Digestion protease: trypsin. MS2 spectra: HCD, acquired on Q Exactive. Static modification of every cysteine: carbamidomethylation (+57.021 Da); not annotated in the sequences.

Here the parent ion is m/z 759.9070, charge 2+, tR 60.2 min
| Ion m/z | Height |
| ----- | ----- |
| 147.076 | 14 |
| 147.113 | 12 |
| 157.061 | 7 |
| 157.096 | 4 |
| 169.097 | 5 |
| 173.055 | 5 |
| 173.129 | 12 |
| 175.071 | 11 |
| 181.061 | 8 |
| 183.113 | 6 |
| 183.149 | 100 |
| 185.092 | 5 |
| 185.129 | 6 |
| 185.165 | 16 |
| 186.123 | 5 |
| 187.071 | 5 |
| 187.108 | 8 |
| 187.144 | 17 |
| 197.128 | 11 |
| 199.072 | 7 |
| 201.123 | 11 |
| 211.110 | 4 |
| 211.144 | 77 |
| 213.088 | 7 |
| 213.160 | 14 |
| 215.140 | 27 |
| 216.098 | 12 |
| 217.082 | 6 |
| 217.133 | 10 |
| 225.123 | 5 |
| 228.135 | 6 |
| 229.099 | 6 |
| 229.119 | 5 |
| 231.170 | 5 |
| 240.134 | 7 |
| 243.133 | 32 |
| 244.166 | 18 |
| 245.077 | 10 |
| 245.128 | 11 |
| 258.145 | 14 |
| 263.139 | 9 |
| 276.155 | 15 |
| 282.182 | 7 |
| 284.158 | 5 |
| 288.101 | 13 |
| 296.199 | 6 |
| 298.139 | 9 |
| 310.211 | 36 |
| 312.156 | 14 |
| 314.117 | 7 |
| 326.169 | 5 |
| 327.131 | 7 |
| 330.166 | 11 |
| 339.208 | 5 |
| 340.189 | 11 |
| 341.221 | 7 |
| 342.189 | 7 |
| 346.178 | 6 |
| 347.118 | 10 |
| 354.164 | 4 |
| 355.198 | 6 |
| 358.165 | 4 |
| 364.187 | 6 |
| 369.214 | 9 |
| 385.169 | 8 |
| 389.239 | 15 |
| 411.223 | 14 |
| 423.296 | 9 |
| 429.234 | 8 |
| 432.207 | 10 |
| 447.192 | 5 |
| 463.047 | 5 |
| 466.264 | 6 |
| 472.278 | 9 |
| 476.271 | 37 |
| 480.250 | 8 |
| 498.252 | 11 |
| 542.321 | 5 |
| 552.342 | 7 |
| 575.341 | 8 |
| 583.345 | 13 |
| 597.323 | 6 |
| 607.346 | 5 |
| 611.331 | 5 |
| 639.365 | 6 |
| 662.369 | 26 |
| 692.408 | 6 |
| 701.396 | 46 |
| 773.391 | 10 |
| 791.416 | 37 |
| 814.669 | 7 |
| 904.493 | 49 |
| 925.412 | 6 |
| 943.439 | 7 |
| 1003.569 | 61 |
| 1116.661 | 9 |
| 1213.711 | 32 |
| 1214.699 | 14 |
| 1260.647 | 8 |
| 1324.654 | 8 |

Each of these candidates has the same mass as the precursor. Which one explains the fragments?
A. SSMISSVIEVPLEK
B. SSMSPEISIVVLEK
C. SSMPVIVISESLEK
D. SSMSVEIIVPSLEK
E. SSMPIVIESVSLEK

E
Matched ions (b and y): 6 for A, 6 for B, 9 for C, 7 for D and 13 for E.

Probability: 99%
Identified fragments:
y1 147.113
y2 276.155
y3 389.239
y4 476.271
y5 575.341
y6 662.369
y7 791.416
y8 904.493
y9 1003.569
y10 1116.661
y11 1213.711
y11^2 607.346
b2 175.071
y2-18 258.145
b2-18 157.061
b3-18 288.101
a2 147.076
int PIV 310.211
int IES-18 312.156
int IES 330.166
int PIVI 423.296
int VIES 429.234
int PIVIE 552.342